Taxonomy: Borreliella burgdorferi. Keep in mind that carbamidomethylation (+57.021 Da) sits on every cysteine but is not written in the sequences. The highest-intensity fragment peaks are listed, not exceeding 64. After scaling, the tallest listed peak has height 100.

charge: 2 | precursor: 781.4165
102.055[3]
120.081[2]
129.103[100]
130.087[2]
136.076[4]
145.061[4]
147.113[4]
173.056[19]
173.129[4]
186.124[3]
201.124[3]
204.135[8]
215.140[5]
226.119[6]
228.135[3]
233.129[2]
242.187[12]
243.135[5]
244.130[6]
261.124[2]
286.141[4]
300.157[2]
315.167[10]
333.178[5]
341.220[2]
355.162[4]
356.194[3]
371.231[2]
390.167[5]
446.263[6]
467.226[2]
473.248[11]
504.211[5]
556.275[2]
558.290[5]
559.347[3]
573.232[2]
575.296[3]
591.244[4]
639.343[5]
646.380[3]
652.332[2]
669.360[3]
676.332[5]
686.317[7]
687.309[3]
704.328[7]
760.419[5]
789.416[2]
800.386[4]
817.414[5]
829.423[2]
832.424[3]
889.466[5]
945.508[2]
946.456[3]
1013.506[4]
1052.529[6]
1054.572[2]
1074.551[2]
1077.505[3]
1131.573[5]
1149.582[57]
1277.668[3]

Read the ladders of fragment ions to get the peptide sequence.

The precursor m/z of 781.4165 at charge 2+ translates to a neutral mass of 1560.818 Da.

y series, read from the C-terminus, starting from water plus a proton (19.018):
y1 147.113: +128.095 = K
y2 204.135: +57.022 = G
y3 333.178: +129.043 = E
y4 446.263: +113.085 = L/I
y5 559.347: +113.084 = L/I
y6 646.380: +87.033 = S
y7 760.419: +114.039 = N
y8 889.466: +129.047 = E
y9 1052.529: +163.063 = Y
y10 1149.582: +97.053 = P
y11 1277.668: +128.086 = K
Whole peptide (MH+) minus the last y ion: 284.16 = tentatively Q + R, order unknown

What the steps support is [284.16 Da]KPYENSLLEGK; they leave the rest open. Each L may be isoleucine.

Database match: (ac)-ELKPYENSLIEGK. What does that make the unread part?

(ac)-EL accounts for the 284.16 gap (calc. 284.137).
Peptide mass: 1560.804 Da (calculated).

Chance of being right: 90%
Annotation:
- imm(E), 102.055
- y1-H2O, 129.103
- y1-NH3, 130.087
- imm(Y), 136.076
- y1, 147.113
- y2-H2O, 186.124
- y2, 204.135
- int. IEG, 300.157
- y3-H2O, 315.167
- y3, 333.178
- int. PYE, 390.167
- y4, 446.263
- int. PYEN, 504.211
- y5, 559.347
- y10²⁺, 575.296
- int. PYENS, 591.244
- y11²⁺, 639.343
- y6, 646.380
- int. PYENSL, 704.328
- y7, 760.419
- y8, 889.466
- y9, 1052.529
- y10-H2O, 1131.573
- y10, 1149.582
- y11, 1277.668